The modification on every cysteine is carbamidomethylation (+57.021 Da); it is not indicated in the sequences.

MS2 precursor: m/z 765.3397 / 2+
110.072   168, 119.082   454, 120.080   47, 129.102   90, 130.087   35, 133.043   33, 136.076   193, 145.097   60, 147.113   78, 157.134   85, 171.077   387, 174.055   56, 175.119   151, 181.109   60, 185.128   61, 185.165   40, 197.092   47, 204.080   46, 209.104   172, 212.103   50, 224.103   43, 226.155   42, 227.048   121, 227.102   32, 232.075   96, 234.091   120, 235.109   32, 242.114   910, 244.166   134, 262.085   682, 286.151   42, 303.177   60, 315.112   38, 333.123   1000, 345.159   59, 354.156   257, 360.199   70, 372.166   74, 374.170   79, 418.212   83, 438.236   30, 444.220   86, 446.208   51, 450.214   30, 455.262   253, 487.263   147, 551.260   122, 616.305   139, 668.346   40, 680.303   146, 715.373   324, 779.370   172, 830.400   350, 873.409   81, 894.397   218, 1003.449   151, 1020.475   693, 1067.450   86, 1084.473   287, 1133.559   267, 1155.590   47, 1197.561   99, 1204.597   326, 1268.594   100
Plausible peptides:
1. TCAIW[Trp->Kynurenin]DVETM[Oxidation]QR (confidence 90%)
Calculated mass: 1528.6650 Da
Cleavages seen: 10 of 11
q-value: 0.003
Observed mass: 1528.665 Da
Identified fragments:
110.072   168 <n/a>, 119.082   454 <n/a>, 120.080   47 <n/a>, 129.102   90 <n/a>, 130.087   35 <n/a>, 133.043   33 <imm. C(cam)>, 136.076   193 <n/a>, 145.097   60 <n/a>, 147.113   78 <n/a>, 157.134   85 <n/a>, 171.077   387 <n/a>, 174.055   56 <n/a>, 175.119   151 <y1>, 181.109   60 <n/a>, 185.128   61 <n/a>, 185.165   40 <n/a>, 197.092   47 <n/a>, 204.080   46 <n/a>, 209.104   172 <n/a>, 212.103   50 <n/a>, 224.103   43 <n/a>, 226.155   42 <n/a>, 227.048   121 <n/a>, 227.102   32 <n/a>, 232.075   96 <n/a>, 234.091   120 <a2>, 235.109   32 <n/a>, 242.114   910 <n/a>, 244.166   134 <n/a>, 262.085   682 <b2>, 286.151   42 <y2-NH3>, 303.177   60 <y2>, 315.112   38 <b3-H2O>, 333.123   1000 <b3>, 345.159   59 <CAI internal>, 354.156   257 <n/a>, 360.199   70 <n/a>, 372.166   74 <n/a>, 374.170   79 <n/a>, 418.212   83 <a4>, 438.236   30 <n/a>, 444.220   86 <n/a>, 446.208   51 <b4>, 450.214   30 <y3>, 455.262   253 <n/a>, 487.263   147 <y4-CH4SO>, 551.260   122 <y4>, 616.305   139 <y5-CH4SO>, 668.346   40 <n/a>, 680.303   146 <y5>, 715.373   324 <y6-CH4SO>, 779.370   172 <y6>, 830.400   350 <y7-CH4SO>, 873.409   81 <n/a>, 894.397   218 <y7>, 1003.449   151 <n/a>, 1020.475   693 <y8-CH4SO>, 1067.450   86 <y8-NH3>, 1084.473   287 <y8>, 1133.559   267 <y9-CH4SO>, 1155.590   47 <n/a>, 1197.561   99 <y9>, 1204.597   326 <y10-CH4SO>, 1268.594   100 <y10>

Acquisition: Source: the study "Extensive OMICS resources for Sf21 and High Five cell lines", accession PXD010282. The study covers Spodoptera frugiperda and Trichoplusia ni. Recorded for this sample: strain: Sf21; material: cells; extract: tryptic peptides, high pH reversed-phase prefractionated; method: MaxQuant Andromeda peak list, HCD FTMS. The digesting enzyme was trypsin. Fragment peaks have been charge-reduced to 1+ wherever their charge could be determined.